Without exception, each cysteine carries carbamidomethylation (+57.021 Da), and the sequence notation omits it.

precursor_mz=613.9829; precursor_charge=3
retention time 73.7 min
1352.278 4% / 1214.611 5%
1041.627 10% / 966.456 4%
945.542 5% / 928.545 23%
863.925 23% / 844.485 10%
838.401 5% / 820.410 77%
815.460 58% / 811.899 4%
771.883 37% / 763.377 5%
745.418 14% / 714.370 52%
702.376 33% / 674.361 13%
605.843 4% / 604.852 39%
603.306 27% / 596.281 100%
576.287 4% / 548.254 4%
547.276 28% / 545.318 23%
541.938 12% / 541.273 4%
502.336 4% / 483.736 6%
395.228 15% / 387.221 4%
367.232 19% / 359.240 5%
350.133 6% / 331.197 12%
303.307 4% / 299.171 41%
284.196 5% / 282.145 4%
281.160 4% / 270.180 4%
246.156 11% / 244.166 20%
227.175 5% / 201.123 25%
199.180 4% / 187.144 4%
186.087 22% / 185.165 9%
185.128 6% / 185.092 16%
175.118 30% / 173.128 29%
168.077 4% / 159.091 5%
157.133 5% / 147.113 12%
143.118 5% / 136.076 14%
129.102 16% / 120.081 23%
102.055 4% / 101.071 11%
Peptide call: ISPDGRPVSEQEWLAR
Estimated probability: 99%
Mods: none | Molecular formula: C80H126N24O26 | Calculated monoisotopic mass: 1838.9275 Da | Precursor mass error: -0.3 ppm | Intensity explained: 38% | Bond coverage: 10 of 15 | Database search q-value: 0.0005 | Neutral mass: 1838.927 Da | Order taken from the database: G5-R6, P7-Q11
Fragment assignments:
101.071 immonium Q
102.055 immonium E
159.091 immonium W
173.128 a2
175.118 y1
201.123 b2
246.156 y2
270.180 a3
359.240 y3
545.318 y4
547.276 y14^3+
576.287 y15^3+
674.361 y5
714.370 y12^2+
763.377 y13-NH3^2+
771.883 y13^2+
811.899 y14-NH3^2+
820.410 y14^2+
863.925 y15^2+
1214.611 y10
Another precursor seems to contribute: QGLILVNSASPK [z=2] - y1 147.113, b2 186.087, y2 244.166, b3 299.171, y3 331.197, y6 603.306, y7 702.376, y8 815.460, y9 928.545, y10 1041.627

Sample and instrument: Digest: trypsin. Spectra from Q Exactive HF.